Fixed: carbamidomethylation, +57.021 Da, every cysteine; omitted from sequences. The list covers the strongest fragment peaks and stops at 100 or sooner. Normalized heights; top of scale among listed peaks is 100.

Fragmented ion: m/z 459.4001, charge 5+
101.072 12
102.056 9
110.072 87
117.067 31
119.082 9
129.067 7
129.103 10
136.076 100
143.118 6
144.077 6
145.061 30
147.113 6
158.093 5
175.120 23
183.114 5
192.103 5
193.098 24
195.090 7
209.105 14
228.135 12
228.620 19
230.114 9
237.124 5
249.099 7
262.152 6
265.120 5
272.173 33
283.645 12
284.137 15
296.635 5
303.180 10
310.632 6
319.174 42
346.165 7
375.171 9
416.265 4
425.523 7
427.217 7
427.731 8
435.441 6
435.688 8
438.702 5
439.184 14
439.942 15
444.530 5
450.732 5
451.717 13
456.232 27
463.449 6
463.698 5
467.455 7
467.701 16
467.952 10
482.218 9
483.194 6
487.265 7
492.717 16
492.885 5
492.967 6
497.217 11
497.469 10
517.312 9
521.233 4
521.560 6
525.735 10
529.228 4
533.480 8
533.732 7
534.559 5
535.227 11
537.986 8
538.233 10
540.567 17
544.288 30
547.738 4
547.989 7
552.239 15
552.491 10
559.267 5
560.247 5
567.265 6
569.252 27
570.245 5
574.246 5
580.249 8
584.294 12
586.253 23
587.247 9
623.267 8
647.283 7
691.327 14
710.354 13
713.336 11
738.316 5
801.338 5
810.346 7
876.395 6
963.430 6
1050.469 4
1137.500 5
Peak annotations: y1 = 175.12, y2 = 262.15, y3 = 319.17, y4 = 456.23, y4++ = 228.62, y5 = 584.29, y6 = 713.34, y7 = 876.40, y7++ = 438.70, y8 = 963.43, y8++ = 482.22, y9 = 1050.47, y9++ = 525.74, y10 = 1137.50, y10++ = 569.25, y11+++ = 425.52, y12+++ = 444.53, y14++ = 738.32, y15+++ = 521.56, y16++ = 810.35, y16+++ = 540.57, y17+++ = 586.25, b2 = 145.06, y1-NH3 = 158.09, y5-NH3 = 567.27, y5-H2O++ = 283.65, y5-NH3++ = 284.14, y10-H2O++ = 560.25, y16-H2O++ = 801.34, a2 = 117.07, internal HG = 195.09, internal TQ = 230.11, internal YT-CO = 237.12, internal YT = 265.12, immonium Q = 101.07, immonium E = 102.06, immonium H = 110.07, immonium Y = 136.08
Ranking:
#1 SGYTQHGSGSGHSSSYEQHGSR (prob. 0.99)
Mods: none | Taxon: Homo sapiens | Neutral mass: 2291.964 Da | Stretches of unproven order: S1-G2, Y3-Q5, G9-S10

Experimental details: This one is from Homo sapiens. Fragmentation = HCD.